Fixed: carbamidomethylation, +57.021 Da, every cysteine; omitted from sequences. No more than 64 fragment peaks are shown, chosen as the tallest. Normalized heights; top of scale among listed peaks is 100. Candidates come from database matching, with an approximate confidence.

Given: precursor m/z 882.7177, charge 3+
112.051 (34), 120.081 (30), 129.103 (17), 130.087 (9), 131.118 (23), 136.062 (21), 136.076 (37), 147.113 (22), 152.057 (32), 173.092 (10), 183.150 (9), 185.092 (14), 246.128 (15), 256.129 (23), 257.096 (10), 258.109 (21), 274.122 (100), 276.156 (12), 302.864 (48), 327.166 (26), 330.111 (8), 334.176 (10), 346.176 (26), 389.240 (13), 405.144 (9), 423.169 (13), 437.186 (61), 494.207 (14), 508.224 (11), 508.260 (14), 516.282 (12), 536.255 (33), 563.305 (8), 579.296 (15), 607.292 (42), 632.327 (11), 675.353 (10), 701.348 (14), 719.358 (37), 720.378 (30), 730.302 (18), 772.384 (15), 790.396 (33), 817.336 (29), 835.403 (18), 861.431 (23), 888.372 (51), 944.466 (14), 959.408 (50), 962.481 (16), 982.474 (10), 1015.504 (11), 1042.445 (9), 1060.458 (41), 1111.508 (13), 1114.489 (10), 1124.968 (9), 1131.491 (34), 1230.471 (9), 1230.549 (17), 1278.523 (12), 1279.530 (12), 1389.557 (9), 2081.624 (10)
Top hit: LCYVALDFEQEM(ox)ATAASS(ph)SSLEK
Probability: 0.90
Other contenders: -
Modifications: oxidation on M12 and phosphorylation on S18; Precursor error: +1.3 ppm; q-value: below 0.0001
Assignments:
120.081 imm F
129.103 y1-H2O
130.087 y1-NH3
136.076 imm Y
147.113 y1
173.092 int. AT
246.128 a2
258.109 int. EQ
274.122 b2
276.156 y2
334.176 int. YVA
389.240 y3
405.144 int. QEM(ox)
423.169 int. CYV
437.186 b3
494.207 int. CYVA
508.260 a4
536.255 b4
563.305 y5
579.296 a5
607.292 b5
632.327 y6-H3PO4
719.358 y7-H3PO4
720.378 b6
730.302 y6
790.396 y8-H3PO4
817.336 y7
835.403 b7
861.431 y9-H3PO4
888.372 y8
959.408 y9
962.481 y10-H3PO4
982.474 b8
1042.445 y10-H2O
1060.458 y10
1111.508 b9
1131.491 y11
1278.523 y12
1279.530 y12 13C
1389.557 y13-H2O

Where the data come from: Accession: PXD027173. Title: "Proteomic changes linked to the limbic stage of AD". Source organism: Homo sapiens. Cryostat sections lysed in SDS/DTT, alkylated, ethanol precipitated; lysines chemically acetylated with NAS-d3 for global/acetylome, or Fe(III)-IMAC phosphopeptide enrichment; tryptic digestion; nanoLC C18 on Q Exactive HF-X, top20 or top15 DDA. Sample conditions: material: brain tissue, entorhinal cortex; clinical group: Alzheimer's disease (Braak stage III-IV); extract: Fe(III)-IMAC phosphopeptide enrichment. Enzymatic digestion was performed using trypsin. Frag. method: HCD.